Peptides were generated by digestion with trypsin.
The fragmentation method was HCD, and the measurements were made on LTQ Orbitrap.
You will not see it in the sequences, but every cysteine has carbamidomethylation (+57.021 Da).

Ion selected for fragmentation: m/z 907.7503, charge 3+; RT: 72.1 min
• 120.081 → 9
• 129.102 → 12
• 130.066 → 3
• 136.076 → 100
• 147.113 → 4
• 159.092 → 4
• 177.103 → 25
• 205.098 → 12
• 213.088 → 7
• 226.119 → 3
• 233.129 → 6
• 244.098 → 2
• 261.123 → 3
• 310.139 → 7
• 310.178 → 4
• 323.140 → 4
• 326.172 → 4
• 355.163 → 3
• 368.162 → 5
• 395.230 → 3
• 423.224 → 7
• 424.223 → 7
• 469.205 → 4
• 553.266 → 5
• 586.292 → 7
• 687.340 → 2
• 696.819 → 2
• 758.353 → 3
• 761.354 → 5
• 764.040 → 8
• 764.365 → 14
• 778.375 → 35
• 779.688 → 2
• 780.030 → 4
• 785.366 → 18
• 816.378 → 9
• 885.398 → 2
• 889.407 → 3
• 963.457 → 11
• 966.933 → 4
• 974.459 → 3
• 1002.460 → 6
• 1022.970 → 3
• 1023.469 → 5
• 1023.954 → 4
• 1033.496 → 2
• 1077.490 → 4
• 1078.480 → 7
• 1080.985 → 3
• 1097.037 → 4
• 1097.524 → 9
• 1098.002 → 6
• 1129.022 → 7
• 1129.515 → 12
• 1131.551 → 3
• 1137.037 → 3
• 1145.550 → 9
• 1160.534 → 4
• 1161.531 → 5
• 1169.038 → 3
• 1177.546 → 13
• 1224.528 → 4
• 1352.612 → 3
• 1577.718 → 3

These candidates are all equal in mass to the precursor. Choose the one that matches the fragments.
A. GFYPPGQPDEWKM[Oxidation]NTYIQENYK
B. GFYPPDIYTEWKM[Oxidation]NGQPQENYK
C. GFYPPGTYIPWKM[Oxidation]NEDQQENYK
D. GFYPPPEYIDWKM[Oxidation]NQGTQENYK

B; GFYPPDIYTEWKM[Oxidation]NGQPQENYK. b and y ions matched to peaks: 8 for A, 14 for B, 8 for C and 8 for D.

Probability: 99%
Matched peaks:
mz,ion
120.08,immonium F
129.10,y1-18
136.08,immonium Y
147.11,y1
159.09,immonium W
177.10,a2
205.10,b2
213.09,internal-PD
226.12,internal-QP
233.13,internal-YP-28
261.12,internal-YP
310.14,internal-PPD
310.18,y2
326.17,internal-PDI
355.16,internal-PQE
368.16,b3
423.22,internal-PPDI
424.22,y3
469.21,internal-PQEN
553.27,y4
586.29,internal-PPDIY
687.34,internal-PPDIYT
761.35,y6-17
778.38,y6
785.37,y19^3
889.41,y7-17
963.46,y8
1022.97,y16^2
1023.47,y16^2 iso1
1077.49,y9
1129.02,y18^2
1129.52,y18^2 iso1
1145.55,y19-64^2
1160.53,y10-64
1161.53,y10-64 iso1
1169.04,y19-17^2
1177.55,y19^2
1224.53,y10
1352.61,y11